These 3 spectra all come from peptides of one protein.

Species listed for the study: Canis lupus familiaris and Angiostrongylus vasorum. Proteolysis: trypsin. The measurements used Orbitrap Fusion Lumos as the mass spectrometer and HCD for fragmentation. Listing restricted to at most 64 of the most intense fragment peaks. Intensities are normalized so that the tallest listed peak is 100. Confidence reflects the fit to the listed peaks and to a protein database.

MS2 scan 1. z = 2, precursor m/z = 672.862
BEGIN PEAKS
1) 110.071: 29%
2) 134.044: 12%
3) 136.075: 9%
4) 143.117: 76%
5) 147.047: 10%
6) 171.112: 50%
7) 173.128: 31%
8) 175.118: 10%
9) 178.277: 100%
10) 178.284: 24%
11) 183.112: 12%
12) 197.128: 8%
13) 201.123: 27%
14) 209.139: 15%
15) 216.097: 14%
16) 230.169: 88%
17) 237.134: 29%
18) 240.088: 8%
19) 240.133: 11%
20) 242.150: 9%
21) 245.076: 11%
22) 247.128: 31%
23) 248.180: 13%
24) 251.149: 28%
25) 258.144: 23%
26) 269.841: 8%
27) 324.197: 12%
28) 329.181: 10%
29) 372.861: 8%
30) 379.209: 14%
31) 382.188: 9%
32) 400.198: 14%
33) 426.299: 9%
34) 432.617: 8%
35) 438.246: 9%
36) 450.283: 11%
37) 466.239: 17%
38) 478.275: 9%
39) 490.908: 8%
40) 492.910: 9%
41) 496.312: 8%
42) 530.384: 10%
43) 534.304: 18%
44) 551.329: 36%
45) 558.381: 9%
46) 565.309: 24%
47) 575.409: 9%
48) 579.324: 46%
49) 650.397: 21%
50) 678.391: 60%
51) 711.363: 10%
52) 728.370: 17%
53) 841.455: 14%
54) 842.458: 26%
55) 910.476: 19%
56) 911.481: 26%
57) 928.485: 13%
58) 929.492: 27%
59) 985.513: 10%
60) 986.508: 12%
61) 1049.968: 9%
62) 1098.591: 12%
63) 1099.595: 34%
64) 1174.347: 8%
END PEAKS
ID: LSGALHVYSLGLD (0.98)
Fragment matches:
* 110.071 = H immonium
* 134.044 = y1
* 136.075 = Y immonium
* 173.128 = a2
* 183.112 = b2-H2O
* 201.123 = b2
* 216.097 = int. SGA
* 240.133 = b3-H2O
* 242.150 = int. GAL
* 247.128 = y2
* 258.144 = b3
* 329.181 = b4
* 379.209 = int. GALH
* 400.198 = int. HVY
* 551.329 = a6
* 579.324 = b6
* 650.397 = a7
* 678.391 = b7
* 841.455 = b8
* 910.476 = b9-H2O
* 928.485 = b9
* 1098.591 = b11

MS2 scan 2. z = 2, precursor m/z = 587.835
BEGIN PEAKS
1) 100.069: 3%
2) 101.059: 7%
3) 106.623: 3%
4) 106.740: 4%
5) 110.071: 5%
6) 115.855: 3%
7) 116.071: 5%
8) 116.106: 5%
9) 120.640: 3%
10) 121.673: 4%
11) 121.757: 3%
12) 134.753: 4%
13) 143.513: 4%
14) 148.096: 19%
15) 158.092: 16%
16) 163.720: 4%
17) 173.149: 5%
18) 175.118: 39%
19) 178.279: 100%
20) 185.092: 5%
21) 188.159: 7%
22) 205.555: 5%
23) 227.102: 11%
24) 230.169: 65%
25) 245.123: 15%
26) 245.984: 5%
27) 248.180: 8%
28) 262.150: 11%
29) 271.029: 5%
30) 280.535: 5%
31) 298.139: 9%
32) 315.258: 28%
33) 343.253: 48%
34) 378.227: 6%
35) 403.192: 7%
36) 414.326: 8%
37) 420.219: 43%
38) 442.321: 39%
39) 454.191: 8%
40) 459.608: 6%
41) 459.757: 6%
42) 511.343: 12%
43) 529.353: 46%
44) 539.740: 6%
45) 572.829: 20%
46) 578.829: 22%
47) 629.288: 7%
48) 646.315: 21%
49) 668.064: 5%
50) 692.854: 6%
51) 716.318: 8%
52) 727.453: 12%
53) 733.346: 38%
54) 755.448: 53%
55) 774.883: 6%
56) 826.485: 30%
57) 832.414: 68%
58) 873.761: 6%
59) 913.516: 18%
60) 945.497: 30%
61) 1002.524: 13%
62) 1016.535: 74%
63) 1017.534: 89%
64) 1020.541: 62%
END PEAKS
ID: [TMT6plex]-LVSPEASSR (0.99)
Fragment matches:
* 158.092 = y1-NH3
* 175.118 = y1
* 185.092 = int. SP
* 227.102 = int. PE
* 230.169 = whole tag
* 245.123 = y2-NH3
* 262.150 = y2
* 298.139 = int. PEA
* 315.258 = a1
* 343.253 = b1
* 403.192 = y4-NH3
* 414.326 = a2
* 420.219 = y4
* 442.321 = b2
* 511.343 = b3-H2O
* 529.353 = b3
* 578.829 = precursor-H2O++
* 629.288 = y6-NH3
* 646.315 = y6
* 716.318 = y7-NH3
* 727.453 = a5
* 733.346 = y7
* 755.448 = b5
* 826.485 = b6
* 832.414 = y8
* 913.516 = b7

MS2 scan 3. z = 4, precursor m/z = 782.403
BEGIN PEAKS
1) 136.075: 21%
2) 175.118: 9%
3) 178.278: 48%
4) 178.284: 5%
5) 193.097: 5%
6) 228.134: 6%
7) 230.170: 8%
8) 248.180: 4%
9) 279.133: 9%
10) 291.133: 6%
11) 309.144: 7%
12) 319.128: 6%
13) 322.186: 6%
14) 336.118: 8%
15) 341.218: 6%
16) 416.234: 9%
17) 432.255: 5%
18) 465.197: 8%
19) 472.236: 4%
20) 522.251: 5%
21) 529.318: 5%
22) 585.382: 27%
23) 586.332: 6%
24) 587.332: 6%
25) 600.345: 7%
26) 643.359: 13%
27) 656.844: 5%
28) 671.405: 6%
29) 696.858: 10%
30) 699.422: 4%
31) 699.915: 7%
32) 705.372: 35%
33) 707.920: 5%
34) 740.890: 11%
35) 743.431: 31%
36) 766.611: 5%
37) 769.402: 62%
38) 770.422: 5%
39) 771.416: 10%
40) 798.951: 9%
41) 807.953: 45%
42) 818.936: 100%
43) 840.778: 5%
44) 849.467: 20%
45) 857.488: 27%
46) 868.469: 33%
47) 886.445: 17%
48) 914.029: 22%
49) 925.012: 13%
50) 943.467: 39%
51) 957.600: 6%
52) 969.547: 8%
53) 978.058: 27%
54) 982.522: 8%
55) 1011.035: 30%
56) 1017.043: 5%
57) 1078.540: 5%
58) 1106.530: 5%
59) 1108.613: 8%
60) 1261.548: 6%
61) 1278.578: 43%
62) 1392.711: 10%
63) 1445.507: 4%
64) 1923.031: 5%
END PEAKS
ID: [TMT6plex]-ADLNQDGYGDLVVGAPGYSRPGHVQVGR (0.99)
Fragment matches:
* 136.075 = Y immonium
* 175.118 = y1
* 228.134 = int. LN
* 230.170 = whole tag
* 336.118 = int. DGY
* 416.234 = b2
* 529.318 = b3
* 643.359 = b4
* 656.844 = y12++
* 696.858 = y13-NH3++
* 705.372 = y13++
* 740.890 = y14++
* 769.402 = y15++
* 771.416 = b5
* 818.936 = y16++
* 849.467 = y8
* 868.469 = y17++
* 886.445 = b6
* 925.012 = y18++
* 943.467 = b7
* 982.522 = y19++
* 1011.035 = y20++
* 1078.540 = a8
* 1106.530 = b8
* 1261.548 = b10-NH3
* 1278.578 = b10
* 1392.711 = y13-NH3

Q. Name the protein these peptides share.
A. Phosphatidylinositol-glycan-specific phospholipase D (GPLD1, A0A8P0PCS1, Canis lupus).

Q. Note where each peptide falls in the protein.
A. ADLNQDGYGDLVVGAPGYSRPGHVQVGR (390-417), LVSPEASSR (793-801), LSGALHVYSLGLD (830-842).

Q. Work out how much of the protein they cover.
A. Covered residues: 50/842 (6%).